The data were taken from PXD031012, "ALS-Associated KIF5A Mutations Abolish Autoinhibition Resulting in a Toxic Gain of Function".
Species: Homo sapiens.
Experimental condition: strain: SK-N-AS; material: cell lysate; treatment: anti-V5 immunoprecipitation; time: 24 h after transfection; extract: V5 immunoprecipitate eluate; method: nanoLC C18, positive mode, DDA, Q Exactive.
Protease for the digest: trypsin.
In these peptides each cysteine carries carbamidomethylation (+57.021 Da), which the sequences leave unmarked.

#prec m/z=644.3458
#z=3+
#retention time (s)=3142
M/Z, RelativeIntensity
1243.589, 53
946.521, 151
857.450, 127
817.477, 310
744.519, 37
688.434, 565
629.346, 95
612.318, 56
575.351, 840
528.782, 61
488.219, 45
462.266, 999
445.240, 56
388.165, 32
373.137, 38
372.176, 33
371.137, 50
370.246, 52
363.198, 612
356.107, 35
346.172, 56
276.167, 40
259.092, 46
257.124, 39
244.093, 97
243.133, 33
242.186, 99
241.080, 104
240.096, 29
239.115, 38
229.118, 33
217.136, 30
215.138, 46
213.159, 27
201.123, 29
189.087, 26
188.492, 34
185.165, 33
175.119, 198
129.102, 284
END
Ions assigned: y1 +R (175.119), y2 +T (276.167), y3 +S (363.198), y4 +V (462.266), y5 +L (575.351), y6 +L (688.434), y7 +E (817.477), y8 +E (946.521), b2 +LK (242.186), b3 +Q (370.246), b5 +QM (629.346), b7 +LD (857.450), b10 +QEE (1243.589), y3-NH3 (346.172), y4-NH3 (445.240), y9-H2O++ (528.782), b5-NH3 (612.318), int(LV-CO) (185.165), int(ST) (189.087), int(LD-CO) (201.123), int(LV) (213.159), int(EL-CO) (215.138), int(LD) (229.118), int(EE-H2O) (241.080), int(EL) (243.133), int(DQ) (244.093), int(QQ) (257.124), int(EE) (259.092), int(EEL) (372.176), int(DQE) (373.137), int(QQM) (388.165), int(QMLD) (488.219)
Suggested sequence: LKQQMLDQEELLVSTR
Assignment confidence: 0.98
Precursor error: -2.0 ppm
Intensity explained: 90%
Backbone bonds with an ion: 12 of 15
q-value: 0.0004
Organism: Homo sapiens